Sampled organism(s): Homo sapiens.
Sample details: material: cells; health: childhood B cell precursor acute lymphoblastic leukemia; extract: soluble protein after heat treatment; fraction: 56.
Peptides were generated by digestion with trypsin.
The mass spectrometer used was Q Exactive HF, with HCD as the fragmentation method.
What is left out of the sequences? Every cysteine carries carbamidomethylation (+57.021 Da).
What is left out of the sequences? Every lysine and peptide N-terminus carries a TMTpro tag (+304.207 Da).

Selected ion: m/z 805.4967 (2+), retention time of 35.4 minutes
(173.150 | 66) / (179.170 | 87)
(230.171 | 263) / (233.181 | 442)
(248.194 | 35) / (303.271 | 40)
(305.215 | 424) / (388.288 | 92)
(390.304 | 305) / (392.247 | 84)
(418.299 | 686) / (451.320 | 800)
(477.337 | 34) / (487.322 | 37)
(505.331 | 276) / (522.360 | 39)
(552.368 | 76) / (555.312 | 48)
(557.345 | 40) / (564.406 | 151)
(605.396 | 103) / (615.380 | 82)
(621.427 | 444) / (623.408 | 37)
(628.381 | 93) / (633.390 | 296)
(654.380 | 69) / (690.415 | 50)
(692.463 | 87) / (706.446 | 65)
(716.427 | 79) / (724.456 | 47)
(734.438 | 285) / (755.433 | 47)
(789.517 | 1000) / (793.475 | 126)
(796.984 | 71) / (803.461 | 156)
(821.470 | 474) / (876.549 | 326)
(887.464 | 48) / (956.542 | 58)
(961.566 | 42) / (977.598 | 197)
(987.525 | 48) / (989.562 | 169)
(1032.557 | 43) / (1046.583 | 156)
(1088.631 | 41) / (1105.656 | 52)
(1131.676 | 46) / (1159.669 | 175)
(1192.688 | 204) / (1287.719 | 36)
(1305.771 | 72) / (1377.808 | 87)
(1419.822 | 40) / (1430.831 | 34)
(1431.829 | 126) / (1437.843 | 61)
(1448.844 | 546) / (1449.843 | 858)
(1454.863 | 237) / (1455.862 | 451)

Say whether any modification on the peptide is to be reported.
No reportable modification.

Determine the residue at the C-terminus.
Lysine, symbol K.

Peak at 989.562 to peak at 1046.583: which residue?
They sit 57.021 apart, and that matches glycine (G) (residue mass 57.021).

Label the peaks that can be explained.
451.320 y1+; 564.406 y2+; 621.427 y3+; 692.463 y4+; 789.517 y5+; 876.549 y6+; 977.598 y7+; 1105.656 y8+; 1192.688 y9+; 418.299 b1+; 505.331 b2+; 633.390 b3+; 734.438 b4+; 821.470 b5+; 989.562 b7+; 1046.583 b8+; 1159.669 b9+; 1088.631 y8-NH3+; 487.322 b2-H2O+; 615.380 b3-H2O+; 716.427 b4-H2O+; 803.461 b5-H2O+; 390.304 a1+; 477.337 a2+; 605.396 a3+; 706.446 a4+; 793.475 a5+; 961.566 a7+; 1131.676 a9+; 796.984 p-NH3++; 305.215 cleaved tag

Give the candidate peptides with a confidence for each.
LSQTSPAGLK
Match probability: 0.99
Alternatives: -